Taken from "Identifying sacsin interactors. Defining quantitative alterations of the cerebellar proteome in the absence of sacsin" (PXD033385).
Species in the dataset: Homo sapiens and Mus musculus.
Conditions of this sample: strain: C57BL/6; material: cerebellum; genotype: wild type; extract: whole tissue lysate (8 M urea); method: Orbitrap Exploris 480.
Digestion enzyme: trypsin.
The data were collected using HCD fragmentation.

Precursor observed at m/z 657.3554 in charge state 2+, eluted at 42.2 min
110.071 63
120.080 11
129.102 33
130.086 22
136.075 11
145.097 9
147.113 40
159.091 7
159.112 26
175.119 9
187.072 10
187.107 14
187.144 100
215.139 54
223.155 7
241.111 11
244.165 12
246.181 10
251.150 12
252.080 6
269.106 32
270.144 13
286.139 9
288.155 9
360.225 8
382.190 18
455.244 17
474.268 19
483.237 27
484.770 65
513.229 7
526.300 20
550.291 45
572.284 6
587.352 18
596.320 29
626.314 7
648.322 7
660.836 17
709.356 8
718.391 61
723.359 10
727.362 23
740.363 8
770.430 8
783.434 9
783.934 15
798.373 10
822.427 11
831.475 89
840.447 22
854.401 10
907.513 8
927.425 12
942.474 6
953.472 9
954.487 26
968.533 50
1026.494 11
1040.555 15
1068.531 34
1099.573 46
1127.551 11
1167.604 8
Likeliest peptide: TIMHLMINNVK, 0.99
Modifications: none
Calculated monoisotopic mass: 1312.6995 Da
Explained intensity: 74%
Backbone bonds with an ion: 9 of 10
Neutral mass: 1312.696 Da
Fragment assignments: 187.144 [a(2)+], 831.475 [y(7)+], 484.770 [y(8)++], 110.071 [immonium H], 718.391 [y(6)+], 215.139 [b(2)+], 968.533 [y(8)+], 1099.573 [y(9)+], 550.291 [y(9)++], 147.113 [y(1)+], 1068.531 [b(9)+], 129.102 [y(1)-H2O+], 269.106 [int(MH)], 596.320 [b(5)+], 483.237 [b(4)+], 954.487 [b(8)+], 727.362 [b(6)+], 840.447 [b(7)+], 130.086 [y(1)-NH3+], 474.268 [y(4)+], 382.190 [int(IMH)], 587.352 [y(5)+], 455.244 [a(4)+], 251.150 [int(HL)], 241.111 [int(MH-CO)], 246.181 [y(2)+], 709.356 [b(6)-H2O+], 1167.604 [b(10)+], 360.225 [y(3)+], 513.229 [int(MHLM)], 223.155 [int(HL-CO)]